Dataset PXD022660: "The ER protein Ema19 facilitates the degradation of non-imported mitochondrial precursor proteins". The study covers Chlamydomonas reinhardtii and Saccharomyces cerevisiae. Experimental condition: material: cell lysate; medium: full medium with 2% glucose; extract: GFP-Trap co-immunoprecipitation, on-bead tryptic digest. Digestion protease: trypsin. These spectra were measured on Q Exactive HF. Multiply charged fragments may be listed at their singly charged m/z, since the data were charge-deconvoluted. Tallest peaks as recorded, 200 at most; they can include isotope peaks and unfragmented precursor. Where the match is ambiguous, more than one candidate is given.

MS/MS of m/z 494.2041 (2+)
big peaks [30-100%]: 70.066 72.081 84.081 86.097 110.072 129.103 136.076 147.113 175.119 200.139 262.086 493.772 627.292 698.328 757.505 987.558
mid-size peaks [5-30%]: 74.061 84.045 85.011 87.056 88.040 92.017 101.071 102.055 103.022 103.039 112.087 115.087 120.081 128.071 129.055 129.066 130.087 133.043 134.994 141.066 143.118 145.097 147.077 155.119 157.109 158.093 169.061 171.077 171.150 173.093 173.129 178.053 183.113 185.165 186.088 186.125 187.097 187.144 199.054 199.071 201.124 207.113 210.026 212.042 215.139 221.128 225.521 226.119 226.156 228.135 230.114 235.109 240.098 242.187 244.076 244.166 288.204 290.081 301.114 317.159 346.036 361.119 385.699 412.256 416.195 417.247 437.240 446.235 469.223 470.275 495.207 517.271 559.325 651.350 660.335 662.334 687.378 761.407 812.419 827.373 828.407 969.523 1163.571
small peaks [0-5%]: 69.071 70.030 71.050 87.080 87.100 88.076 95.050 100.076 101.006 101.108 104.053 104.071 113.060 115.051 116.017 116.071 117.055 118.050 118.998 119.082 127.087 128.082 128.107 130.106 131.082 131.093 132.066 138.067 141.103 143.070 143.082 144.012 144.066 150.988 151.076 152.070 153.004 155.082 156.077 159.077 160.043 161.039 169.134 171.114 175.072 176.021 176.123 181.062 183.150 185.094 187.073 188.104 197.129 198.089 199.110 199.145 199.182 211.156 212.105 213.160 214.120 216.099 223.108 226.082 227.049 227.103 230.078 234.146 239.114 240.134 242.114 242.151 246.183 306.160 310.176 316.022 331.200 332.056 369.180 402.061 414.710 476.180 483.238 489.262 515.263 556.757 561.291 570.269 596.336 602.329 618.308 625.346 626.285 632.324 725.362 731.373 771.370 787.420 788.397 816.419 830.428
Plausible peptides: {"C(cam)EAGTYMR": "98%"}
PTMs: carbamidomethylation on C1
Calculated monoisotopic mass: 986.3950 Da
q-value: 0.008
Species: Saccharomyces cerevisiae
Measured neutral mass: 986.394 Da
Termini: one end was not made by the enzyme
Order taken from the database: none
Identified fragments: T immonium = 74.061, E-H2O immonium = 84.045, E immonium = 102.055, M immonium = 104.053, R-NH3 immonium = 112.087, a1 = 133.043, Y immonium = 136.076, y1-H2O = 157.109, y1-NH3 = 158.093, y1 = 175.119, y1 iso1 = 176.123, a2 = 262.086, b2 = 290.081, y2 = 306.160, b3 = 361.119, y3 = 469.223, y4 = 570.269, y5 = 627.292, y6 = 698.328, y7 = 827.373